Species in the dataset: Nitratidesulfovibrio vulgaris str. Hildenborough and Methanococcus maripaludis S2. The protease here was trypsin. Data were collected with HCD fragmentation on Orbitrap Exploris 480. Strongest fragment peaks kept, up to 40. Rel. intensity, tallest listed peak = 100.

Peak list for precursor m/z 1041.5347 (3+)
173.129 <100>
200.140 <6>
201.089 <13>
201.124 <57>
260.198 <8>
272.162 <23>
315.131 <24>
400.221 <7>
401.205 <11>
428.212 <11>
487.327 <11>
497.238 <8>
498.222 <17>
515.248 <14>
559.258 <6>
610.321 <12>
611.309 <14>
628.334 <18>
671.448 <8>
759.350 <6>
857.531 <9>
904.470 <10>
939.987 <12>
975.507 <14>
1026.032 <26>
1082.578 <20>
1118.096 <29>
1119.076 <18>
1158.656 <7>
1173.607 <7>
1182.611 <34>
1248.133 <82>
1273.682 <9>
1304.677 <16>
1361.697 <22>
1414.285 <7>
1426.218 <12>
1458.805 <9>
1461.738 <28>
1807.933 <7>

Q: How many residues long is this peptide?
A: 29 residues.

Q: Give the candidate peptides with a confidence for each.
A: TVAENIMEALTAAGYEGKDATEWALNLIK
Chance of being right: 99%
Alternatives: nothing close

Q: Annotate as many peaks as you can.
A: 260.198 [y2]; 487.327 [y4]; 671.448 [y6]; 857.531 [y7]; 1158.656 [y10]; 1273.682 [y11]; 1458.805 [y13]; 1807.933 [y16]; 904.470 [y16²⁺]; 939.987 [y17²⁺]; 975.507 [y18²⁺]; 1026.032 [y19²⁺]; 1082.578 [y20²⁺]; 1118.096 [y21²⁺]; 1182.611 [y22²⁺]; 1248.133 [y23²⁺]; 1304.677 [y24²⁺]; 1361.697 [y25²⁺]; 1426.218 [y26²⁺]; 1461.738 [y27²⁺]; 201.124 [b2]; 272.162 [b3]; 401.205 [b4]; 515.248 [b5]; 628.334 [b6]; 1173.607 [y22-H2O²⁺]; 497.238 [b5-H2O]; 498.222 [b5-NH3]; 610.321 [b6-H2O]; 611.309 [b6-NH3]; 173.129 [a2]; 201.089 [int. AE]; 315.131 [int. AEN]; 428.212 [int. AENI]

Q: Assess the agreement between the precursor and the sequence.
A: The mass error is +5.8 ppm, as the calculated m/z is 1041.5287.

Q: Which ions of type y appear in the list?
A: y2, y4, y6, y7, y10, y11, y13, y16, y17, y18, y19, y20, y21, y22, y23, y24, y25, y26 and y27.